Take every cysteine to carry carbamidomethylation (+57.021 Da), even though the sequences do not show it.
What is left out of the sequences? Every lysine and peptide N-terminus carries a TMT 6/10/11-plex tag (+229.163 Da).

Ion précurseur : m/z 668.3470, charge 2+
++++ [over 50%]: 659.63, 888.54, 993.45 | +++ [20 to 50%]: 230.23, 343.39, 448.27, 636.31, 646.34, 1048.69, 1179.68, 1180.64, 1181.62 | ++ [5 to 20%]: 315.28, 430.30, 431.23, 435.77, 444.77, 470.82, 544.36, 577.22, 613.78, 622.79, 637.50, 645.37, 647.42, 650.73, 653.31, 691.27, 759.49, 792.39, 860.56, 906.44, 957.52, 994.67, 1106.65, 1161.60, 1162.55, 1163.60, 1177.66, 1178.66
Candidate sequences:
#1 LSNTNECLR [confident, 99%]
Modifications: only the fixed ones; Calculated mass: 1334.6815 Da; Mass error: -1.6 ppm; Explained intensity: 55%; Backbone bonds with an ion: 7 of 8; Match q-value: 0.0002; Protein: CCR4-NOT transcription complex subunit 10 (PAPYR_8443, A0ABQ8UF71); Position in protein: 410-418; Neutral mass: 1334.679 Da; Residues the ladder does not order: C7-L8
Matched peaks:
448.27  y3
577.22  y4
691.27  y5
792.39  y6
906.44  y7
993.45  y8
343.39  b1
430.30  b2
544.36  b3
645.37  b4
759.49  b5
888.54  b6
1161.60  b8
444.77  y7-H2O(2+)
315.28  a1
860.56  a6
659.63  precursor-H2O(2+)
1162.55  b8 isotope

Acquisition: The specimen is from Paratrimastix pyriformis. Experimental condition: material: cells; tmt channels: differential centrifugation subcellular fractions (LOPIT). The protein sample was treated with trypsin for digestion. Acquired on Orbitrap Fusion with CID. MS2 resolution: low (0.5 m/z tolerance).